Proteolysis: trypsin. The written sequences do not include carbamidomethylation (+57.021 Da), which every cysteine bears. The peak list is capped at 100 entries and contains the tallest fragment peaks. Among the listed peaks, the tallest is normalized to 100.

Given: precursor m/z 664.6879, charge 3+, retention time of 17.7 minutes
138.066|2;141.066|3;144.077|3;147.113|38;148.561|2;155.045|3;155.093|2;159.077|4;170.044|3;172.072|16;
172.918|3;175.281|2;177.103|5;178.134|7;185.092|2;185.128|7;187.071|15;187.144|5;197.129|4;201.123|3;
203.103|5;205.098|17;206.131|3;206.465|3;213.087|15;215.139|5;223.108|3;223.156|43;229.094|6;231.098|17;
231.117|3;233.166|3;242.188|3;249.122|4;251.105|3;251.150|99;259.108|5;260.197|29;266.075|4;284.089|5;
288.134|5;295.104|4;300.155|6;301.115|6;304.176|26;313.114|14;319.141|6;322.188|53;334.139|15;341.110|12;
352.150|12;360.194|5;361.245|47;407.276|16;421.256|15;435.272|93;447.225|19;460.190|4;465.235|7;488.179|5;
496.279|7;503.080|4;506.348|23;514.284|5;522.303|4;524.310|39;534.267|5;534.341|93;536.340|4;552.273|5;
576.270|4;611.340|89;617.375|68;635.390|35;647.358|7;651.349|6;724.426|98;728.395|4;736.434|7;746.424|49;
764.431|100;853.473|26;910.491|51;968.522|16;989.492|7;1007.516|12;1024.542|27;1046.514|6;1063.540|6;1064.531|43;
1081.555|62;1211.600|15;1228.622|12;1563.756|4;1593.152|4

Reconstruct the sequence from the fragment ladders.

The precursor is at m/z 664.6879, its charge is 3+, and its neutral mass is 1991.042 Da.

Here is the y series, read from the C-terminus and starting from water plus a proton (19.018):
y1 147.113: +128.095 = K
y2 260.197: +113.084 = L/I
y3 361.245: +101.048 = T
y4 524.310: +163.065 = Y
y5 611.340: +87.030 = S
y6 724.426: +113.086 = L/I
y7 853.473: +129.047 = E
y8 910.491: +57.018 = G
y9 1024.542: +114.051 = N
y10 1081.555: +57.013 = G
y11 1228.622: +147.067 = F
Gap between the last y ion and the whole peptide (MH+): 763.43 = a stretch of undetermined residues

b ladder (N-terminus first), start = proton (1.007):
b2 251.150: +250.143 = possibly H + L/I (order not shown)
b3 322.188: +71.038 = A
b4 435.272: +113.084 = L/I
b5 534.341: +99.069 = V
b6 635.390: +101.049 = T
b7 764.431: +129.041 = E
b9 968.522: +204.091 = possibly F + G (order not shown)

So far the sequence reads [gap 250.143]ALVTEFGNGELSYTLK, with masses in place of the unread parts. Each L may be isoleucine.

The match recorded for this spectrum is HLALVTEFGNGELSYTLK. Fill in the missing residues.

Gap 250.143 -> HL (250.143)
The whole peptide comes to 1991.036 Da, against 1991.042 measured.

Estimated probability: 99%
Ions assigned:
m/z 147.113: y1
m/z 260.197: y2
m/z 361.245: y3
m/z 524.310: y4
m/z 611.340: y5
m/z 724.426: y6
m/z 853.473: y7
m/z 910.491: y8
m/z 1024.542: y9
m/z 1081.555: y10
m/z 1228.622: y11
m/z 251.150: b2
m/z 322.188: b3
m/z 435.272: b4
m/z 534.341: b5
m/z 635.390: b6
m/z 764.431: b7
m/z 968.522: b9
m/z 242.188: y2-H2O
m/z 1063.540: y10-H2O
m/z 1211.600: y11-NH3
m/z 304.176: b3-H2O
m/z 617.375: b6-H2O
m/z 746.424: b7-H2O
m/z 223.156: a2
m/z 407.276: a4
m/z 506.348: a5
m/z 736.434: a7
m/z 144.077: int(GN-CO)
m/z 159.077: int(GE-CO)
m/z 172.072: int(GN)
m/z 177.103: int(FG-CO)
m/z 185.128: int(LA)
m/z 187.071: int(GE)
m/z 187.144: int(TL-CO)
m/z 197.129: int(TL-H2O)
m/z 201.123: int(VT)
m/z 203.103: int(TE-CO)
m/z 205.098: int(FG)
m/z 213.087: int(TE-H2O)
m/z 215.139: int(TL)
m/z 223.108: int(SY-CO)
m/z 229.094: int(GNG)
m/z 231.098: int(TE)
m/z 251.105: int(SY)
m/z 300.155: int(GEL)
m/z 301.115: int(NGE)
m/z 319.141: int(FGN)
m/z 334.139: int(EFG)
m/z 352.150: int(SYT)
m/z 465.235: int(LSYT)